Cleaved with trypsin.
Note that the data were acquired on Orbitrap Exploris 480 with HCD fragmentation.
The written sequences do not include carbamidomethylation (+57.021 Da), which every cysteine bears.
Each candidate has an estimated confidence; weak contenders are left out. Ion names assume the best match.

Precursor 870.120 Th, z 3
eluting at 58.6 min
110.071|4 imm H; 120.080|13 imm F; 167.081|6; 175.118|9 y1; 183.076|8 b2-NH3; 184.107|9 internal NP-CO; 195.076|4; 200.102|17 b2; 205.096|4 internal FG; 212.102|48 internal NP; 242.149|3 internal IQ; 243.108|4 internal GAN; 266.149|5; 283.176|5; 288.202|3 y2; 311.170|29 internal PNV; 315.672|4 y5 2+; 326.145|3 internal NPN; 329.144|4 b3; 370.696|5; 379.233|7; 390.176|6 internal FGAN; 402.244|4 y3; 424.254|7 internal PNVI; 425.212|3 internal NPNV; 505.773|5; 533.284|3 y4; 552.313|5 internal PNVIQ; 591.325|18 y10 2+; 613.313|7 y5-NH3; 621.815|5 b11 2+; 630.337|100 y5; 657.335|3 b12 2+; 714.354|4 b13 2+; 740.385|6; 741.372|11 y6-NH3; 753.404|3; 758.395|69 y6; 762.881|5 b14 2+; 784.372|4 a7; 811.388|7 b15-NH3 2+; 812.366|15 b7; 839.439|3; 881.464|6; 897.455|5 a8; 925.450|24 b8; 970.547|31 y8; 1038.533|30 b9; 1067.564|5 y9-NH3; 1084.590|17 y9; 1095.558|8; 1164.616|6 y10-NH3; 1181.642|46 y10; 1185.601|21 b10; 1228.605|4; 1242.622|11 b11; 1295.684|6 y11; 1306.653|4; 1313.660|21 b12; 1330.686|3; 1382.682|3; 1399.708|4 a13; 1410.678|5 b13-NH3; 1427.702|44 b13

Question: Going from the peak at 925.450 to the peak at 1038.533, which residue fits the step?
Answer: Between the peaks lies a gap of 113.083, matching leucine or isoleucine (L/I), for which the residue mass is 113.084.

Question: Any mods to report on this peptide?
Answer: The answer is no.

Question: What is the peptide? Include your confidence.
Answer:
- AQEQFAHLLFGANPNVIQPMNIR - very high

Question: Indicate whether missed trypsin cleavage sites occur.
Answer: Zero.

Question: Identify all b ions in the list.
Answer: b2, b3, b7, b8, b9, b10, b11, b12, b13 and b14.

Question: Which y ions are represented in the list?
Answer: y1, y2, y3, y4, y5, y6, y8, y9, y10 and y11.